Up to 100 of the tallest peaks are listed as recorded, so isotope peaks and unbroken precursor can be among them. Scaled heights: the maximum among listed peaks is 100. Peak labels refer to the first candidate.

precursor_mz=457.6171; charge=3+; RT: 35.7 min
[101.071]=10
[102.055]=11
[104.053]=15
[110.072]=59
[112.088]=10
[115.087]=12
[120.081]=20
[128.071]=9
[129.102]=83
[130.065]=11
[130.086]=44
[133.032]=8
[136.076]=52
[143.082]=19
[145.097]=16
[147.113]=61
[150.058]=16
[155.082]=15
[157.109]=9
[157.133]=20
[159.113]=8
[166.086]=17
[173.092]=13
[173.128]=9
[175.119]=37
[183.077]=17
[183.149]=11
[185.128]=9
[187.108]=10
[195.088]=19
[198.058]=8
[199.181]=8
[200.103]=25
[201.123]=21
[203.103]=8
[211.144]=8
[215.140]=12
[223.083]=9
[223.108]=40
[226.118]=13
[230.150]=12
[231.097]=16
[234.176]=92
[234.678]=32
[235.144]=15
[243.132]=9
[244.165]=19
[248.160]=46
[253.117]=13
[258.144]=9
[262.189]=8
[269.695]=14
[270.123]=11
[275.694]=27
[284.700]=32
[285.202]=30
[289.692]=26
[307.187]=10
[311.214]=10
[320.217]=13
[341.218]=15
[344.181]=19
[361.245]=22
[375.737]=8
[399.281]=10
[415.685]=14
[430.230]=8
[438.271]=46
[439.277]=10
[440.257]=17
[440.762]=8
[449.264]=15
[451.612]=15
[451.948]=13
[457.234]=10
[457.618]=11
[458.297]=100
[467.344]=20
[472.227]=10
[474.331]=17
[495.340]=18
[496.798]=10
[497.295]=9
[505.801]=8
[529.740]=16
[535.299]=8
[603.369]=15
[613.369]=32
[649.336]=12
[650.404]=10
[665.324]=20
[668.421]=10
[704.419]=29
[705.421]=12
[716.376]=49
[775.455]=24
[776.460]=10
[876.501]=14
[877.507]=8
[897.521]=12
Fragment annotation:
ion	m/z
imm. E	102.055
imm. R-NH3	112.088
y1-H2O	129.102
y1-NH3	130.086
y1	147.113
y2-H2O	230.150
y2	248.160
b5-H2O²⁺	289.692
TEL internal	344.181
y3	361.245
b7-H2O²⁺	375.737
b8-H2O²⁺	440.257
b8-H2O²⁺+i	440.762
b8²⁺	449.264
parent-H2O³⁺	451.612
parent-H2O³⁺+i	451.948
parent³⁺	457.618
a4	467.344
y4	474.331
b4	495.340
b9-H2O²⁺	496.798
b9-H2O²⁺+i	497.295
b9²⁺	505.801
y5	603.369
b6-NH3	650.404
y6	704.419
y6+i	705.421
y7	775.455
y7+i	776.460
y8	876.501
y8+i	877.507
b8	897.521
Candidate sequences: {"RKPLTATELLTK": "secure, 99%"}
Calculated monoisotopic mass: 1369.8293 Da
Mass error: +0.1 ppm
Explained intensity: 32%
Neutral mass: 1369.829 Da
Residues the ladder does not order: R1-L4

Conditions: The sample derives from Drosophila melanogaster. Cleavage enzyme: trypsin. Fragmentation by HCD; spectra measured on Q Exactive.